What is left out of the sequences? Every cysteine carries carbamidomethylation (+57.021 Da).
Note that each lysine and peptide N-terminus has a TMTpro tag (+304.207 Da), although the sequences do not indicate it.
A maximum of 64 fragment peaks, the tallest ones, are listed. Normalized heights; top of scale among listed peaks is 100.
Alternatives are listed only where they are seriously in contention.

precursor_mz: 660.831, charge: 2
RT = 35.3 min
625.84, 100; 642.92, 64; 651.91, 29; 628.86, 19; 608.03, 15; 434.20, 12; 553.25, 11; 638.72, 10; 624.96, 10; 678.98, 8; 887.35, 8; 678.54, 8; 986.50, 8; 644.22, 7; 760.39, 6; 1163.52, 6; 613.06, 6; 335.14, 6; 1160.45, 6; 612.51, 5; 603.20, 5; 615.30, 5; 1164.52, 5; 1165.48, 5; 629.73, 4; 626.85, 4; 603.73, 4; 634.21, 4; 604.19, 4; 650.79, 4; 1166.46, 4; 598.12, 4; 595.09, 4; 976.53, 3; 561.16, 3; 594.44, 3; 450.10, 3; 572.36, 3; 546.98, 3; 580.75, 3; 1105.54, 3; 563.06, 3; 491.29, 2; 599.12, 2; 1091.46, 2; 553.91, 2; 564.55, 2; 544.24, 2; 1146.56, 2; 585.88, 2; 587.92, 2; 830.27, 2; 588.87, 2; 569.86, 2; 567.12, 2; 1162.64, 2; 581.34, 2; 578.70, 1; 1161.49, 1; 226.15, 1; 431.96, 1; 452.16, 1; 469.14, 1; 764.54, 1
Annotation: 335.14 (y(2)+ +CR) | 561.16 (y(4)+ +PE) | 887.35 (y(8)+) | 434.20 (b(1)+ +E) | 491.29 (b(2)+ +G) | 760.39 (b(5)+ +PAT) | 986.50 (b(7)+ +PE) | 1146.56 (b(8)+ +C) | 544.24 (y(4)-NH3+) | 644.22 (y(5)-H2O+) | 651.91 (p-H2O++)
First choice: EGPATPECR
ID confidence: 90%
Chemical formula: C48[13C]7H90N14[15N]2O19S; Bonds covered: 5 of 8; Measured neutral mass: 1319.647 Da; Order taken from the database: P3-T5, P6-E7

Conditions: In terms of species, the sample is from Streptomyces formicae. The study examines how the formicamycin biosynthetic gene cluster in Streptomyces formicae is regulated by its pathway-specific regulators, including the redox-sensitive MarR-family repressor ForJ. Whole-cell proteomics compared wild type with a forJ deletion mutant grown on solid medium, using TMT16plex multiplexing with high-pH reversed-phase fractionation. The sample: material: whole-cell biomass; medium: SFM agar; time: 5 days growth. Peptides were produced with trypsin as the protease. Acquisition: CID on Orbitrap Eclipse. Fragment masses are of low resolution, good to about 0.5 m/z.